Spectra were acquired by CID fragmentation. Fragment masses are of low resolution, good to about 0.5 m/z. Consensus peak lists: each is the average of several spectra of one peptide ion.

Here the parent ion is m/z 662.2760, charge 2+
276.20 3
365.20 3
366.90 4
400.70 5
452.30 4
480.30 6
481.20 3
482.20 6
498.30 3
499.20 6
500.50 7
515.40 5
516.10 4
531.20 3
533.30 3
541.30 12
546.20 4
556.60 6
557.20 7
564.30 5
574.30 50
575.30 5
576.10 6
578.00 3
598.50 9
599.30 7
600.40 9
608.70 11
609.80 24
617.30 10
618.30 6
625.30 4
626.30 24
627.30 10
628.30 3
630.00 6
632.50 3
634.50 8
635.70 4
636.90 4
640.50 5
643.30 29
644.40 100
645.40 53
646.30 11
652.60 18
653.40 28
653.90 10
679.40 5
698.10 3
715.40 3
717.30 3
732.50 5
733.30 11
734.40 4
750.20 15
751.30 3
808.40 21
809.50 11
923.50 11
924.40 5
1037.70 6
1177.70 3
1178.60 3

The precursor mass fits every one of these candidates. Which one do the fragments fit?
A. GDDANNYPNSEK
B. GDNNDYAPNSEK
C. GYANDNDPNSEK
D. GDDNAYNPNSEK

B, namely GDNNDYAPNSEK. In terms of matched b and y ions, the counts are 5 for A, 12 for B, 5 for C and 5 for D.

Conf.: 99%
Peaks accounted for:
276.20,y_2
498.30,b_5-H2O
499.20,b_5-NH3
516.10,b_5
557.20,y_5-NH3
574.30,y_5
575.30,y_5 13C
653.40,precursor-H2O^2
679.40,b_6
733.30,b_7-NH3
734.40,b_7-NH3 13C
750.20,b_7
751.30,b_7 13C
808.40,y_7
809.50,y_7 13C
923.50,y_8
924.40,y_8 13C